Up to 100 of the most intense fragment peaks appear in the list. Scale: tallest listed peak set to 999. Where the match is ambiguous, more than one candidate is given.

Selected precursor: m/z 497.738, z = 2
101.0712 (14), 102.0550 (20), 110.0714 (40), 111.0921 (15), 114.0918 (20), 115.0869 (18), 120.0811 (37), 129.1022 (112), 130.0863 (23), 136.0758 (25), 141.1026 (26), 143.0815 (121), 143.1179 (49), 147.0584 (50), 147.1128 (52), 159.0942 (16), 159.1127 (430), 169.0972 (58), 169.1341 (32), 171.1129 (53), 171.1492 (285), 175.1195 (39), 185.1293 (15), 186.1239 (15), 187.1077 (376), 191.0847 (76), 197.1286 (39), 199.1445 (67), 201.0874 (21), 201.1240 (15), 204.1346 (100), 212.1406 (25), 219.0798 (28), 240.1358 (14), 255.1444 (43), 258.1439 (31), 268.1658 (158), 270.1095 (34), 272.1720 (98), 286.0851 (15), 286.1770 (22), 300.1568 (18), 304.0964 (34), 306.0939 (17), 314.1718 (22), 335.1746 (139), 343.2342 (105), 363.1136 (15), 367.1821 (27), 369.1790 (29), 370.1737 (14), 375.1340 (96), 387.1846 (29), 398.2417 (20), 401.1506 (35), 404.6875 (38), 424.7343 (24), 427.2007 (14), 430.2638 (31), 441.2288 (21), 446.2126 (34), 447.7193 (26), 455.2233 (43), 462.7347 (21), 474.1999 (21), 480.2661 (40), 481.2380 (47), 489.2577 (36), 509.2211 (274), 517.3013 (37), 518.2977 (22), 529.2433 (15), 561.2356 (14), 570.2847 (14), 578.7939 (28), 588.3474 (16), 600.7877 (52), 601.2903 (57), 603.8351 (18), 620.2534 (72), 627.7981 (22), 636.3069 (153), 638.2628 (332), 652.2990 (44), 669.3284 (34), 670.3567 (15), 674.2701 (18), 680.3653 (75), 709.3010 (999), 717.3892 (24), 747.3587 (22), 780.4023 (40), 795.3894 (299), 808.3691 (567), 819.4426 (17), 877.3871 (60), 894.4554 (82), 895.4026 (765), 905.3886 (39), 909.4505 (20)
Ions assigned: 147.1128 = y1 +K, 204.1346 = y2 +G, 335.1746 = y3 +M, 509.2211 = y4 +C[Propionamide], 638.2628 = y5 +E, 709.3010 = y6 +A, 808.3691 = y7 +V, 404.6875 = y7^2, 895.4026 = y8 +S, 187.1077 = b2 +VS, 286.1770 = b3 +V, 129.1022 = y1-18, 130.0863 = y1-17, 186.1239 = y2-18, 620.2534 = y5-18, 877.3871 = y8-18, 169.0972 = b2-18, 268.1658 = b3-18, 159.1127 = a2, 143.1179 = internal VA-28, 171.1129 = internal VA, 201.0874 = internal AE, 240.1358 = internal SVA-18, 258.1439 = internal SVA, 286.0851 = internal EC[Propionamide]-18, 300.1568 = internal VAE, 304.0964 = internal EC[Propionamide], 306.0939 = internal C[Propionamide]M, 363.1136 = internal C[Propionamide]MG, 375.1340 = internal AEC[Propionamide], 387.1846 = internal SVAE, 474.1999 = internal VAEC[Propionamide], 102.0550 = Imm-E
Ranking:
1. VSVAEC[Propionamide]MGK: probable
Modified residues: propionamide on C6
Theoretical neutral mass: 993.4623 Da
Intensity explained: 63%
Protein: Peptidase M22 glycoprotease (Amuc_1571, B2ULK5)
Location: 141-149
Residues the ladder does not order: none

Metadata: Sample species: Akkermansia muciniphila ATCC BAA-835. Sample details: strain: MucT (ATCC BAA-835); material: cells; medium: basal medium; treatment: vehicle control; time: 21 h. The enzyme used for digestion was trypsin. Instrument and fragmentation method: Orbitrap Exploris 480, HCD.